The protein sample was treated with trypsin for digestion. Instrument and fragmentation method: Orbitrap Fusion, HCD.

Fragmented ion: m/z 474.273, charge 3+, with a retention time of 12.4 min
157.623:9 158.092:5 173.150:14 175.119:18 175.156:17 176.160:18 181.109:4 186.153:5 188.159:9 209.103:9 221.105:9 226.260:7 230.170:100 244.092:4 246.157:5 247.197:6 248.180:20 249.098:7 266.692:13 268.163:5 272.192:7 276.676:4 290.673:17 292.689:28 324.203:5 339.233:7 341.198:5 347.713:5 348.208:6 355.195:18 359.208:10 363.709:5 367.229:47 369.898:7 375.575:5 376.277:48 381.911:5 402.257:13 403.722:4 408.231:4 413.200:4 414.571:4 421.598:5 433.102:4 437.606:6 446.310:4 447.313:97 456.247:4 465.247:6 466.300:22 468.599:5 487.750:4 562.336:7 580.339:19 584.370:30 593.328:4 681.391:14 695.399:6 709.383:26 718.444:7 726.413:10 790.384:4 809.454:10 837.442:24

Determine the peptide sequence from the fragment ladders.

Precursor: m/z 474.273; charge: 3+; neutral mass: 1419.797 Da.

y-ion series, C-terminus onward, starting at 19.018 (water plus a proton):
y1 376.277: +357.259 = K(+229.16)
y2 447.313: +71.036 = A
y3 584.370: +137.057 = H
Mass difference, last y ion to MH+: 836.43 = an unassigned stretch

b fragments, read from the N-terminus, starting with one proton (1.007):
b1 367.229: +366.222 = H with the terminal +229.16
b2 466.300: +99.071 = V
b3 580.339: +114.039 = N
b4 709.383: +129.044 = E
b5 837.442: +128.059 = Q
Subtracting water and the last b ion from MH+: 565.35 = an unassigned stretch

[TMT6plex]-HVNEQHAK[TMT6plex] matches; calculated mass 1419.799 Da.

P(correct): 99%
Fragment annotation: 376.28: y1; 447.31: y2; 584.37: y3; 292.69: y3++; 367.23: b1; 466.30: b2; 580.34: b3; 290.67: b3++; 709.38: b4; 355.20: b4++; 837.44: b5; 487.75: b6++; 695.40: y4-NH3; 348.21: y4-NH3++; 339.23: a1; 681.39: a4; 468.60: parent-NH3+++; 181.11: HA-CO internal; 209.10: HA internal; 244.09: NE internal; 230.17: whole tag